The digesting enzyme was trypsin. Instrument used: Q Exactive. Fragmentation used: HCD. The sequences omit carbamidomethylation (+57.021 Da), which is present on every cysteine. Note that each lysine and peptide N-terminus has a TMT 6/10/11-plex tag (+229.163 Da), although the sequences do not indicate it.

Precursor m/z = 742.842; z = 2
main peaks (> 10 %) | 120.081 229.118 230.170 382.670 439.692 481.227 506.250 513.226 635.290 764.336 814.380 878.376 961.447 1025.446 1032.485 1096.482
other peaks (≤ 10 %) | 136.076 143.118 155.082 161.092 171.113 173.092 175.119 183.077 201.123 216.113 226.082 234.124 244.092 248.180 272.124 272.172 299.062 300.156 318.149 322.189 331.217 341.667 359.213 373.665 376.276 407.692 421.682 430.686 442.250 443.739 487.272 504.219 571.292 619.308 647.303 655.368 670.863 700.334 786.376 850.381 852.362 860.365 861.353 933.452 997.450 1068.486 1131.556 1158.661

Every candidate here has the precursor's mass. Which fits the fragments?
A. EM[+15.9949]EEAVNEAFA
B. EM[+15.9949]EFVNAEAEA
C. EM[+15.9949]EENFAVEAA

Choice C, EM[+15.9949]EENFAVEAA.

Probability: 99%
Fragment ions:
ion	m/z
y_2+	161.092
b_1+	359.213
b_2+	506.250
b_3+	635.290
b_4+	764.336
b_5+	878.376
b_6+	1025.446
b_7+	1096.482
y_3-H2O+	272.124
b_2-CH4SO+	442.250
b_3-CH4SO+	571.292
b_4-CH4SO+	700.334
b_5-CH4SO+	814.380
b_5-H2O+	860.365
b_5-NH3+	861.353
b_6-CH4SO+	961.447
b_7-CH4SO+	1032.485
b_8-CH4SO+	1131.556
a_1+	331.217
a_5+	850.381
a_6+	997.450
a_7+	1068.486
int AV-CO	143.118
int AV	171.113
int VE-CO	201.123
int EN-H2O	226.082
int VE	229.118
int EN	244.092
int AVE	300.156
imm(F)	120.081
cleaved tag	230.170